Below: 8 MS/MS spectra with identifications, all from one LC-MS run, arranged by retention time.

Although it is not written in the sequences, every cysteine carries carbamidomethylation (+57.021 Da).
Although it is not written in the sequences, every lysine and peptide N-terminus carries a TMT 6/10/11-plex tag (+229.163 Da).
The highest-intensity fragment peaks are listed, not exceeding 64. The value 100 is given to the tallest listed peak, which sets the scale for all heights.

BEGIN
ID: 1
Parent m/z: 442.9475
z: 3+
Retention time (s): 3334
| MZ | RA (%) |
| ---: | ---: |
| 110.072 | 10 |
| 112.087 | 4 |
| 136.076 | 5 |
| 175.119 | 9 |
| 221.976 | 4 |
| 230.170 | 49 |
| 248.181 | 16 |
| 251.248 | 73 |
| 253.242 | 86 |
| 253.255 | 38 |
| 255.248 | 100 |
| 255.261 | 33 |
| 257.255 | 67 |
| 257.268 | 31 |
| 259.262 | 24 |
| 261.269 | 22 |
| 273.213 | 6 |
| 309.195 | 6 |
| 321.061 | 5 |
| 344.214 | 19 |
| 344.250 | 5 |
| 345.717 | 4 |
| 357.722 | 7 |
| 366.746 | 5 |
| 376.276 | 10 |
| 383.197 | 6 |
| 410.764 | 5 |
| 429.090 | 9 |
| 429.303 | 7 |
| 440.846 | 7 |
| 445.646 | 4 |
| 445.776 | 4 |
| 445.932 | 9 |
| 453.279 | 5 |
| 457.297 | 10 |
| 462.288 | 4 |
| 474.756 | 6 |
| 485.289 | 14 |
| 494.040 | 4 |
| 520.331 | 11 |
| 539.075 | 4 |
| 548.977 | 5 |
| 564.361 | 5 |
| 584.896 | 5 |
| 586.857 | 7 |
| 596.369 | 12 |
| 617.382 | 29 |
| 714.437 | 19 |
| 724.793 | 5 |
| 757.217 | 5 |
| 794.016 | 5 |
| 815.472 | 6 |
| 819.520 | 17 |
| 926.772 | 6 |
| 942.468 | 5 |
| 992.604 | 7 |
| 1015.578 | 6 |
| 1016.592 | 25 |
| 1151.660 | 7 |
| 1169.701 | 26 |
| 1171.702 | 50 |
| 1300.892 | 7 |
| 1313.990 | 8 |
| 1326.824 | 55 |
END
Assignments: 376.276 -> y1 | 520.331 -> y3 | 617.382 -> y4 | 309.195 -> y4²⁺ | 714.437 -> y5 | 357.722 -> y5²⁺ | 344.214 -> b1 | 457.297 -> b2 | 596.369 -> b3-NH3 | 429.303 -> a2 | 1326.824 -> prec | 112.087 -> imm. R-NH3 | 230.170 -> whole tag
Interpretation: NLRPPGSK - probable
PTMs: only the fixed ones | Molecular formula: C53[13C]8H105N15[15N]2O15 | Bonds covered: 6 of 7 | Protein's organism: Cyprinodon variegatus

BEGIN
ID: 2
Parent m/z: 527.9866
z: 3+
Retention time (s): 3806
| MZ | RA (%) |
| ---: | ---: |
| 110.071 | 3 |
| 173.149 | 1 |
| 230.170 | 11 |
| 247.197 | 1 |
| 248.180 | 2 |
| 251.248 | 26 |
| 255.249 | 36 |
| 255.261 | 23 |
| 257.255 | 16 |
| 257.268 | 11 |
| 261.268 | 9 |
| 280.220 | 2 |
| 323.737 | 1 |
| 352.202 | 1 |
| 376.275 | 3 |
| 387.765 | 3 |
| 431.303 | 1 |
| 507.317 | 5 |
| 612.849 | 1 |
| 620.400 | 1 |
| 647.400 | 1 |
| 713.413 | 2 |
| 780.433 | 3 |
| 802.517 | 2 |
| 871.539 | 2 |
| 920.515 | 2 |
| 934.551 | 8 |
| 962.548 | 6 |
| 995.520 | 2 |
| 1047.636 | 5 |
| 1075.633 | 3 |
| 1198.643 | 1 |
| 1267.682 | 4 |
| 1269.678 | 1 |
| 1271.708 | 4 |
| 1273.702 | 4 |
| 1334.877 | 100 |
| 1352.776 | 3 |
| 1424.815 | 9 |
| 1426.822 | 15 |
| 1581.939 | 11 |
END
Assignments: 376.275 -> y1 | 507.317 -> y2 | 620.400 -> y3 | 780.433 -> y4 | 995.520 -> y6 | 802.517 -> b3 | 962.548 -> b4 | 1075.633 -> b5 | 934.551 -> a4 | 1047.636 -> a5 | 1581.939 -> prec | 230.170 -> whole tag
Interpretation: KSQCLMK - probable
PTMs: only the fixed ones | Molecular formula: C60[13C]12H127N14[15N]3O17S2 | Bonds covered: 5 of 6 | Protein's organism: Cyprinodon variegatus

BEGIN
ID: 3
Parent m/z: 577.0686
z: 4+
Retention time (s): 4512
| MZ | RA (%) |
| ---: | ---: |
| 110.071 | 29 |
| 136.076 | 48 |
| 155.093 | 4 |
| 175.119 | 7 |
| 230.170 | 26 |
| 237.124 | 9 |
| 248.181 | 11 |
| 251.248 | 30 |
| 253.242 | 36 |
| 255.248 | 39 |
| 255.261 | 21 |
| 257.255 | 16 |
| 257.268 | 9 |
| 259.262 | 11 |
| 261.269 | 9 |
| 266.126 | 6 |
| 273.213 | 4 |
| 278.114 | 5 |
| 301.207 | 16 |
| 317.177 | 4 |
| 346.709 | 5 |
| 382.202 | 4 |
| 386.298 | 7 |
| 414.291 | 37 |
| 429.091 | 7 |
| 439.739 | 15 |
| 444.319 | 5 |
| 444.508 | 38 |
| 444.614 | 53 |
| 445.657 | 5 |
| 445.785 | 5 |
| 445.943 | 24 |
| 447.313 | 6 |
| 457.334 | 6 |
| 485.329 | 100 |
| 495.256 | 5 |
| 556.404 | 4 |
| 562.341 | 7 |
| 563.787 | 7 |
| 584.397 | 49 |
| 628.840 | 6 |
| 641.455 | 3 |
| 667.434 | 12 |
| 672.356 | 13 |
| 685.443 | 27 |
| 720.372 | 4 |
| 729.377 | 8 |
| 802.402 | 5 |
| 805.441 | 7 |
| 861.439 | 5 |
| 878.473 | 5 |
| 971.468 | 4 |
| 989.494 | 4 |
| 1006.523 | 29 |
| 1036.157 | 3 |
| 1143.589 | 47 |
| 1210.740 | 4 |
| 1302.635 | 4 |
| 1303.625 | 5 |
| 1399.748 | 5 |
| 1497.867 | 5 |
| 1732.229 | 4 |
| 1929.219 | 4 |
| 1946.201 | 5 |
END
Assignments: 175.119 -> y1 | 346.709 -> y3²⁺ | 878.473 -> y5 | 439.739 -> y5²⁺ | 1006.523 -> y6 | 1143.589 -> y7 | 628.840 -> y8²⁺ | 672.356 -> y9²⁺ | 729.377 -> y10²⁺ | 861.439 -> y12²⁺ | 301.207 -> b1 | 414.291 -> b2 | 485.329 -> b3 | 584.397 -> b4 | 685.443 -> b5 | 495.256 -> y6-NH3²⁺ | 563.787 -> y7-NH3²⁺ | 720.372 -> y10-H2O²⁺ | 802.402 -> y11-NH3²⁺ | 667.434 -> b5-H2O | 273.213 -> a1 | 386.298 -> a2 | 457.334 -> a3 | 556.404 -> a4 | 266.126 -> int. HQ | 278.114 -> int. YN | 110.071 -> imm. H | 136.076 -> imm. Y | 230.170 -> whole tag
Interpretation: AIAVTYNSLHQGECKR - confident
PTMs: only the fixed ones | Molecular formula: C94[13C]8H167N27[15N]2O29S | Bonds covered: 13 of 15 | Protein's organism: Cyprinodon variegatus

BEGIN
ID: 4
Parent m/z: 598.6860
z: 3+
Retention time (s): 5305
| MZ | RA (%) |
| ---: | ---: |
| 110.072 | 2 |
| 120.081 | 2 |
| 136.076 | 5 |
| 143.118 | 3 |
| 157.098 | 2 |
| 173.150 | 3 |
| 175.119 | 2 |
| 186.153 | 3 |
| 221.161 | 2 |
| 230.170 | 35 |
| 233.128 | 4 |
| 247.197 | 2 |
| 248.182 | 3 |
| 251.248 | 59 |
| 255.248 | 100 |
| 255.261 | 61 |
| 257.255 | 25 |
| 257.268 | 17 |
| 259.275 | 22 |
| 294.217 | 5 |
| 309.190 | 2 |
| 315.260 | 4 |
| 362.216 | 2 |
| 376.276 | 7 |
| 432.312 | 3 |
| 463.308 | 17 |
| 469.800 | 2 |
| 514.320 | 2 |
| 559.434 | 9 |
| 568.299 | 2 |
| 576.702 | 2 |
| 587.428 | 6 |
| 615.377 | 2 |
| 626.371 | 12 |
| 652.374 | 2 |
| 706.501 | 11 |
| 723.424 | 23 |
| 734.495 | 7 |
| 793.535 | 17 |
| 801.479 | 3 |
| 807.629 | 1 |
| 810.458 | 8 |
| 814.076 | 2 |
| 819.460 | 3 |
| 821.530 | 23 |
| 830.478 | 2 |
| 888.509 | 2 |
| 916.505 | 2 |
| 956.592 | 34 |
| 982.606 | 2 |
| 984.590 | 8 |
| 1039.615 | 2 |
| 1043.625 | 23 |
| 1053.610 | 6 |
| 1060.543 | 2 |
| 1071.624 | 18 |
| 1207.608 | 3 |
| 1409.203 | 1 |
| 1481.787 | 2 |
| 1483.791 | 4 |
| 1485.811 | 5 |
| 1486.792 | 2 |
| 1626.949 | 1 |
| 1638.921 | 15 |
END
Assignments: 376.276 -> y1 | 463.308 -> y2 | 626.371 -> y3 | 723.424 -> y4 | 362.216 -> y4²⁺ | 810.458 -> y5 | 1060.543 -> y7 | 587.428 -> b1 | 294.217 -> b1²⁺ | 734.495 -> b2 | 821.530 -> b3 | 984.590 -> b4 | 1071.624 -> b5 | 1053.610 -> b5-H2O | 559.434 -> a1 | 706.501 -> a2 | 793.535 -> a3 | 956.592 -> a4 | 1043.625 -> a5 | 120.081 -> imm. F | 136.076 -> imm. Y | 230.170 -> whole tag
Interpretation: KFSYSPYSK - confident
PTMs: only the fixed ones | Molecular formula: C77[13C]12H135N14[15N]3O21 | Bonds covered: 8 of 8

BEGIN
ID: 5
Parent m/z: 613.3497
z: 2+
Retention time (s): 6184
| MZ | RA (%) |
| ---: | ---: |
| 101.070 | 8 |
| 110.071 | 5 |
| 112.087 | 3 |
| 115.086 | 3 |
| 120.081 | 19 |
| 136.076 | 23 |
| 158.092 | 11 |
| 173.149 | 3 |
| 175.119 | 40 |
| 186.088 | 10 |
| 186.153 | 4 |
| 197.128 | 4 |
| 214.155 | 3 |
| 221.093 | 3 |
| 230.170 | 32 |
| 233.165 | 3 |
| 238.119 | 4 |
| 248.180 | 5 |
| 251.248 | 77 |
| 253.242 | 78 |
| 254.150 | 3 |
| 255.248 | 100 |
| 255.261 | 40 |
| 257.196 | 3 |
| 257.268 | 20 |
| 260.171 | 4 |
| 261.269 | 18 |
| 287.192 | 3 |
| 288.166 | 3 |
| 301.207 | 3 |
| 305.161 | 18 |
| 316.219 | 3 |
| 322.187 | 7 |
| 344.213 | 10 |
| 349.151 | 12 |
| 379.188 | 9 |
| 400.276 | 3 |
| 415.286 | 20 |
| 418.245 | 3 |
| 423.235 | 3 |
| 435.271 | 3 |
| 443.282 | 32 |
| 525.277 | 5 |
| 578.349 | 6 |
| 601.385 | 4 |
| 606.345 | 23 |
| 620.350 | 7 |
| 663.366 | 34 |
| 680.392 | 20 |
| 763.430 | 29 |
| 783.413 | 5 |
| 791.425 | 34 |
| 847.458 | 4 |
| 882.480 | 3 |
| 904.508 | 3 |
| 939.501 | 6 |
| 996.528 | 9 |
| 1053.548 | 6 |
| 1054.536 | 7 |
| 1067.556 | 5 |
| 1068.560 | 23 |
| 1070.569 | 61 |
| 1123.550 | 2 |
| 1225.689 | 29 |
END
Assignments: 175.119 -> y1 | 322.187 -> y2 | 435.271 -> y3 | 620.350 -> y5 | 783.413 -> y6 | 882.480 -> y7 | 939.501 -> y8 | 287.192 -> b1 | 344.213 -> b2 | 443.282 -> b3 | 606.345 -> b4 | 663.366 -> b5 | 791.425 -> b6 | 904.508 -> b7 | 158.092 -> y1-NH3 | 305.161 -> y2-NH3 | 418.245 -> y3-NH3 | 316.219 -> a2 | 415.286 -> a3 | 578.349 -> a4 | 763.430 -> a6 | 1225.689 -> prec | 349.151 -> int. YGQ | 101.070 -> imm. Q | 112.087 -> imm. R-NH3 | 120.081 -> imm. F | 136.076 -> imm. Y | 230.170 -> whole tag
Interpretation: GGVYGQIFR - confident
PTMs: only the fixed ones | Molecular formula: C54[13C]4H89N14[15N]O14 | Bonds covered: 8 of 8 | Protein's organism: Cyprinodon variegatus

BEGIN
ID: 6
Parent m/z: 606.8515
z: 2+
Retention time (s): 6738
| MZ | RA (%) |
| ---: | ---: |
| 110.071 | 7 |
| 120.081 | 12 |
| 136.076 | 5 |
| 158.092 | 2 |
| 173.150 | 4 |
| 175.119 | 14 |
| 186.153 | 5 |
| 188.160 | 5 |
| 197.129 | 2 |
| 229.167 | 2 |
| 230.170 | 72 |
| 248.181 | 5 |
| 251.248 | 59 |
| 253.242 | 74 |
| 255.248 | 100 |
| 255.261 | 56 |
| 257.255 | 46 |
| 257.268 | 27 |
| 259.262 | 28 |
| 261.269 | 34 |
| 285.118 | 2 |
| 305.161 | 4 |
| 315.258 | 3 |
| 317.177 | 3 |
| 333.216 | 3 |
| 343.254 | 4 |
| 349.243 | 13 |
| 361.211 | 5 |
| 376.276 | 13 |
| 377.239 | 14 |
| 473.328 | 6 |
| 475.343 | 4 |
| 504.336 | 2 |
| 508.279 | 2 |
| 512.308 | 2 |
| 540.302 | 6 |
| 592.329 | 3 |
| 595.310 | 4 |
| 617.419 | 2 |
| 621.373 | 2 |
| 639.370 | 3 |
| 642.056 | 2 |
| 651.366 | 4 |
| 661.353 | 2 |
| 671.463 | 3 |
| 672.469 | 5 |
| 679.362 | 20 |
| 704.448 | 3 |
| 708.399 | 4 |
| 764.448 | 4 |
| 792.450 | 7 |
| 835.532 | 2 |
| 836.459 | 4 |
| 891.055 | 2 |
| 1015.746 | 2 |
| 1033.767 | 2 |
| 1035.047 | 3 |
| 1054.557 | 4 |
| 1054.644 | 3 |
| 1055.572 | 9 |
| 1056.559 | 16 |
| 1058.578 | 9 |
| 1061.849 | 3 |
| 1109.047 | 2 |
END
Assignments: 175.119 -> y1 | 621.373 -> y5 | 708.399 -> y6 | 836.459 -> y7 | 377.239 -> b1 | 592.329 -> b3 | 679.362 -> b4 | 792.450 -> b5 | 158.092 -> y1-NH3 | 305.161 -> y2-NH3 | 661.353 -> b4-H2O | 349.243 -> a1 | 651.366 -> a4 | 764.448 -> a5 | 120.081 -> imm. F | 230.170 -> whole tag
Interpretation: FQSSIVFR - probable
PTMs: only the fixed ones | Molecular formula: C54[13C]4H90N13[15N]O14 | Bonds covered: 6 of 7 | Protein's organism: Cyprinodon variegatus

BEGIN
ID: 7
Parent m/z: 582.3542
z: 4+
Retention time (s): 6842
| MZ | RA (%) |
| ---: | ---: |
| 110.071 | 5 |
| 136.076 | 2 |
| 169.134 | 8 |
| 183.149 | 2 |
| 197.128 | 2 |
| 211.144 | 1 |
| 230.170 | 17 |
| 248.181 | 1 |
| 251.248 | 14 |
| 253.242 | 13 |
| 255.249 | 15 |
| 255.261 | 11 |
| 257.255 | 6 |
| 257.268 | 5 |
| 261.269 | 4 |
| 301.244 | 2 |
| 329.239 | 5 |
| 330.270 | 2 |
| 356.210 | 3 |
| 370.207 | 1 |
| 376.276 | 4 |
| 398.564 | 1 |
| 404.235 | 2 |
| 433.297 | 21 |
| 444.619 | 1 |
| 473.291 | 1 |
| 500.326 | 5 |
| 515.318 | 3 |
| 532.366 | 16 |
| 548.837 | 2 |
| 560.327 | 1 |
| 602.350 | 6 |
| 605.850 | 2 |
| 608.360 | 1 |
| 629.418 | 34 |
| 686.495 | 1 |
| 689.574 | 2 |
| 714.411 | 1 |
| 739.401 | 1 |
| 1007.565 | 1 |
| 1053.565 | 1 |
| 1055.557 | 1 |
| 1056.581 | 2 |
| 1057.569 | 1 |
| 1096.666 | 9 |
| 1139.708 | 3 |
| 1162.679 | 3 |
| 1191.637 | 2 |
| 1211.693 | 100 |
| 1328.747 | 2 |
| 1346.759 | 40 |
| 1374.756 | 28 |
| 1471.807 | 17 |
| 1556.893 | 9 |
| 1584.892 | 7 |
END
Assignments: 376.276 -> y1 | 433.297 -> y2 | 532.366 -> y3 | 629.418 -> y4 | 329.239 -> b1 | 515.318 -> b2 | 602.350 -> b3 | 739.401 -> b4 | 370.207 -> b4²⁺ | 1096.666 -> b5 | 548.837 -> b5²⁺ | 1211.693 -> b6 | 1374.756 -> b7 | 1471.807 -> b8 | 1584.892 -> b9 | 301.244 -> a1 | 1346.759 -> a7 | 1556.893 -> a9 | 169.134 -> int. PV-CO | 183.149 -> int. PL-CO | 197.128 -> int. PV | 211.144 -> int. PL | 473.291 -> int. KD | 110.071 -> imm. H | 136.076 -> imm. Y | 230.170 -> whole tag
Interpretation: VWSHKDYPLIPVGK - confident
PTMs: only the fixed ones | Molecular formula: C103[13C]12H179N22[15N]3O25 | Bonds covered: 13 of 13 | Protein's organism: Cyprinodon variegatus

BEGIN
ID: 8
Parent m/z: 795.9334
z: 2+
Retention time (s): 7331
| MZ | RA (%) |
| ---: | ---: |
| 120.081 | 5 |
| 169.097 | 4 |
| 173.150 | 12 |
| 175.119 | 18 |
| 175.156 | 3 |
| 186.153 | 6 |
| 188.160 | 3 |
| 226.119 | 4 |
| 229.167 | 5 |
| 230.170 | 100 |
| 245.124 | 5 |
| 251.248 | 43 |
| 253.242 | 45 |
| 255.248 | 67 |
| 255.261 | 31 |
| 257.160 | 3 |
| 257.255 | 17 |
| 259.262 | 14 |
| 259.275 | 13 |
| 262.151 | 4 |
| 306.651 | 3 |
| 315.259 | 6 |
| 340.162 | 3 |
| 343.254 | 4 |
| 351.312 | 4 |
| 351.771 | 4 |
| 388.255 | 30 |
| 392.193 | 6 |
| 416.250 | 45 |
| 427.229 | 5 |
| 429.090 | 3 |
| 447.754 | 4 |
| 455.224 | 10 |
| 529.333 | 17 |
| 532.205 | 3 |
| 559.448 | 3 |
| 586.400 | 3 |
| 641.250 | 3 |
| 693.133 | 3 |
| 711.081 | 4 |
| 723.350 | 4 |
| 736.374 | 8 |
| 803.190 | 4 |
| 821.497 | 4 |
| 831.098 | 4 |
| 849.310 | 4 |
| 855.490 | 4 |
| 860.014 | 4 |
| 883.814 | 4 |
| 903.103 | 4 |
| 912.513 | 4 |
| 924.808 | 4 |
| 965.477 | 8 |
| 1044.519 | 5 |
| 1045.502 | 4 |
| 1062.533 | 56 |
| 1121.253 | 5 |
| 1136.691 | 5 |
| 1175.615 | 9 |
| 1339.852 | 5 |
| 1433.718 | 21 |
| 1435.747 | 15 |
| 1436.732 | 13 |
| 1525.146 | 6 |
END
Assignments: 175.119 -> y1 | 262.151 -> y2 | 736.374 -> y7 | 965.477 -> y10 | 1062.533 -> y11 | 1175.615 -> y12 | 416.250 -> b1 | 529.333 -> b2 | 855.490 -> b6 | 912.513 -> b7 | 245.124 -> y2-NH3 | 392.193 -> y3-NH3 | 1044.519 -> y11-H2O | 1045.502 -> y11-NH3 | 388.255 -> a1 | 226.119 -> int. PAG | 455.224 -> int. PAGTGA | 120.081 -> imm. F | 230.170 -> whole tag
Interpretation: WLPAGTGAQAFSR - confident
PTMs: only the fixed ones | Molecular formula: C70[13C]4H112N19[15N]O19 | Bonds covered: 7 of 12

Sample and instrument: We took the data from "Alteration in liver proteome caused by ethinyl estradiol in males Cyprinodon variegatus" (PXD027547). Species: Cyprinodon variegatus. Recorded for this sample: run type: fraction series; material: liver; sex: male; TMT mix: 5 ethinyl estradiol 100 ng/L pools and 5 solvent control (DMSO) pools; time: 7 days exposure. Enzyme: trypsin. Instrument: LTQ Orbitrap Elite.